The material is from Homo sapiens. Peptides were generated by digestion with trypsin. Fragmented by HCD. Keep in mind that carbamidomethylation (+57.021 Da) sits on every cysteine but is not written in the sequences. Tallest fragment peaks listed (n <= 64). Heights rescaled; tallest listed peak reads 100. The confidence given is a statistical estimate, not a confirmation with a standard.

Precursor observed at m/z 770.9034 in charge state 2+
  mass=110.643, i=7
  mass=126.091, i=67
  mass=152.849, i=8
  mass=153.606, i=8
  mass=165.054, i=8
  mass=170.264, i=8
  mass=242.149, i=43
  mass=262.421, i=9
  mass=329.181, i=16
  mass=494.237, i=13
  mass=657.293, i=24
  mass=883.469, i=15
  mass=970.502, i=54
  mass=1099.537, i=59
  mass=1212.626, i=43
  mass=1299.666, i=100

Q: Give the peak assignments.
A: 242.149 b2; 329.181 b3; 494.237 y4; 657.293 y5; 883.469 y7; 970.502 y8; 1099.537 y9; 1212.626 y10; 1299.666 y11

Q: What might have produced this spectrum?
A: (+42.01)-AKSLESLIYMSTR
Probability correct: 99%
Could also be: none

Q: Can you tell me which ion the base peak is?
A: m/z 1299.666 = y11; the last 11 residues (SLESLIYMSTR), charge 1+.

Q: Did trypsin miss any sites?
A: Number missed: 1, directly after K2.

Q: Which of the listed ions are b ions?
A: b2 and b3.

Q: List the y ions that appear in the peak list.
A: y4, y5, y7, y8, y9, y10 and y11.